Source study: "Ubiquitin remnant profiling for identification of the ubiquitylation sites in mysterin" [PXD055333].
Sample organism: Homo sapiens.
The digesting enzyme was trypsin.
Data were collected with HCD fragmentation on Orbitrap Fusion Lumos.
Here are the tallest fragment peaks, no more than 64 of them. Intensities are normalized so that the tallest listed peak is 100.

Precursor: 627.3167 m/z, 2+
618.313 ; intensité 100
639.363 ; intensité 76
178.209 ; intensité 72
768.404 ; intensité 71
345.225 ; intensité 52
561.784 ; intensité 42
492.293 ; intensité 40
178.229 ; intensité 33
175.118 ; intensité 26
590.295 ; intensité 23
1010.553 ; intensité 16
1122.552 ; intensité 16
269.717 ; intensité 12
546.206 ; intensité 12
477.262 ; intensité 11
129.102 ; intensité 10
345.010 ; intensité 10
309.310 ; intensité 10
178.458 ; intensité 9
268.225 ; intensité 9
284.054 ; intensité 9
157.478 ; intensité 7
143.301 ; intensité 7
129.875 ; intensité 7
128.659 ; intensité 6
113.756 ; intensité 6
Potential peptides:
  QDK[GG]EFFGLR	0.99
PTMs: a diglycine remnant of ubiquitin on K3
Molecular formula: C56H84N16O17
Calculated mass: 1252.6200 Da
Matched intensity: 53%
Taxon: Homo sapiens
Observed mass: 1252.619 Da
Fragment matches: 175.118 = y1 +R; 345.225 = y3 +GL; 492.293 = y4 +F; 639.363 = y5 +F; 768.404 = y6 +E; 618.313 = p-H2O++